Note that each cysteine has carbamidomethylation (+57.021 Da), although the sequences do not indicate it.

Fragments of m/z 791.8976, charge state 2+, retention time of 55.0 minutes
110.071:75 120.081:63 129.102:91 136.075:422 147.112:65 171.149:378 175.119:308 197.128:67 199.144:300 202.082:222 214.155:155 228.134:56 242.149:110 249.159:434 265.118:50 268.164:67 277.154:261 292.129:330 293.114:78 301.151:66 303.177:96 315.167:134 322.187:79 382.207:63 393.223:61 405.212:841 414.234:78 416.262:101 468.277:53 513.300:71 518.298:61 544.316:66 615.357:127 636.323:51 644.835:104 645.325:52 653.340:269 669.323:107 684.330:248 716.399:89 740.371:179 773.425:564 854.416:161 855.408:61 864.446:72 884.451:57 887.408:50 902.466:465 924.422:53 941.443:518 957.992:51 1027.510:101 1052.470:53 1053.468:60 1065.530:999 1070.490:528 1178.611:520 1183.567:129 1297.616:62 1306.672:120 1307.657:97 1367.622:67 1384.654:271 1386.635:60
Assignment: VVSNLESNSPYAFR [0.99]
Modifications: none | Formula: C70H107N19O23 | Matched intensity: 39% | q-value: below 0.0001 | Species: Mus musculus | Measured neutral mass: 1581.781 Da
Peak labels: [(175.119, "y(1)"), (322.187, "y(2)"), (393.223, "y(3)"), (653.340, "y(5)"), (740.371, "y(6)"), (854.416, "y(7)"), (941.443, "y(8)"), (1070.490, "y(9)"), (1183.567, "y(10)"), (1297.616, "y(11)"), (1384.654, "y(12)"), (199.144, "b(2)"), (513.300, "b(5)"), (1027.510, "b(10)"), (924.422, "y(8)-NH3"), (1052.470, "y(9)-H2O"), (1053.468, "y(9)-NH3"), (1367.622, "y(12)-NH3"), (268.164, "b(3)-H2O"), (382.207, "b(4)-H2O"), (171.149, "a(2)"), (301.151, "int. VSN"), (315.167, "int. SNL"), (414.234, "int. VSNL"), (120.081, "immonium F"), (136.075, "immonium Y")]

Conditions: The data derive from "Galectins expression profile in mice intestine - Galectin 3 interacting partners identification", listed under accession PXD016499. Biological source: Mus musculus. Experimental condition: strain: C57BL/6; material: jejunum enterocytes. Digestion enzyme: trypsin. Ion dissociation was performed by HCD.